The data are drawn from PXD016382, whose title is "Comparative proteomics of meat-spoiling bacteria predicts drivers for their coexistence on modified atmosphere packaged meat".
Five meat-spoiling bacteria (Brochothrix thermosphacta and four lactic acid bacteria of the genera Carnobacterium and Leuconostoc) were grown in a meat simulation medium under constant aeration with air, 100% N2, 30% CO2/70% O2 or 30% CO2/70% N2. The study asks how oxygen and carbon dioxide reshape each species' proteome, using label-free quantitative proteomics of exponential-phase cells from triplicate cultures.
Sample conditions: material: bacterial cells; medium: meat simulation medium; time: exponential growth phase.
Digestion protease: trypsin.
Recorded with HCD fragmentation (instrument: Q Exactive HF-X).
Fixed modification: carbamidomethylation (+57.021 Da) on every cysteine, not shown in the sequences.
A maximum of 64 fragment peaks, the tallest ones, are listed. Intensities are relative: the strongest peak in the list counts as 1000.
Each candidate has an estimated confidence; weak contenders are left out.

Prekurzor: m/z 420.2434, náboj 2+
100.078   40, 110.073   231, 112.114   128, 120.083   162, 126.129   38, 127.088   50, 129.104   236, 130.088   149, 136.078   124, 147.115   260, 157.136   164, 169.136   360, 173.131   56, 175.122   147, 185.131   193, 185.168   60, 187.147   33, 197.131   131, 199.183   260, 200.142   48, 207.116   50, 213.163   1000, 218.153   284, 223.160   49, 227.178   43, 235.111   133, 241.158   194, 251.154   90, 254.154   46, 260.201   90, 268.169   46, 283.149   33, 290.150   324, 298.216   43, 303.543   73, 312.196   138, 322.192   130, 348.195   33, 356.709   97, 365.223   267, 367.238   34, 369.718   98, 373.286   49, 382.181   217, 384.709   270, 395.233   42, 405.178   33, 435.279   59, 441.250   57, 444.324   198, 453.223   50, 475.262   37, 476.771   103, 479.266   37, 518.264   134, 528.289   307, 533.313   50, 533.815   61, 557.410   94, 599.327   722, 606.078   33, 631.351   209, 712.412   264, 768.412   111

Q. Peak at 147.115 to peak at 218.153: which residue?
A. A gap of 71.038 fits alanine (A), residue mass 71.037.

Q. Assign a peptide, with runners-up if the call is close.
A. (+26.02)-TLAYFAK (fairly high, 85%); else none of these (very low, 15%)

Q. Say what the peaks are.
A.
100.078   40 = a1, 110.073   231 = ?, 112.114   128 = ?, 120.083   162 = imm F, 126.129   38 = ?, 127.088   50 = ?, 129.104   236 = y1-H2O, 130.088   149 = y1-NH3, 136.078   124 = imm Y, 147.115   260 = y1, 157.136   164 = internal LA-CO, 169.136   360 = ?, 173.131   56 = ?, 175.122   147 = ?, 185.131   193 = internal LA, 185.168   60 = ?, 187.147   33 = ?, 197.131   131 = ?, 199.183   260 = ?, 200.142   48 = y2-H2O, 207.116   50 = internal AY-CO, 213.163   1000 = a2, 218.153   284 = y2, 223.160   49 = ?, 227.178   43 = ?, 235.111   133 = internal AY, 241.158   194 = b2, 251.154   90 = ?, 254.154   46 = ?, 260.201   90 = ?, 268.169   46 = ?, 283.149   33 = ?, 290.150   324 = ?, 298.216   43 = ?, 303.543   73 = ?, 312.196   138 = b3, 322.192   130 = ?, 348.195   33 = y3-NH3, 356.709   97 = y6²⁺, 365.223   267 = y3, 367.238   34 = ?, 369.718   98 = ?, 373.286   49 = ?, 382.181   217 = internal AYF, 384.709   270 = ?, 395.233   42 = ?, 405.178   33 = ?, 435.279   59 = ?, 441.250   57 = ?, 444.324   198 = ?, 453.223   50 = internal AYFA, 475.262   37 = b4, 476.771   103 = ?, 479.266   37 = ?, 518.264   134 = ?, 528.289   307 = y4, 533.313   50 = ?, 533.815   61 = ?, 557.410   94 = ?, 599.327   722 = y5, 606.078   33 = ?, 631.351   209 = ?, 712.412   264 = y6, 768.412   111 = ?

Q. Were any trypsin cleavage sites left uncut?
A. None.

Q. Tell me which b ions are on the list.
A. b2, b3 and b4.

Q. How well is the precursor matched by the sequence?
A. theoretical_mz=420.2367; error=+15.9 ppm.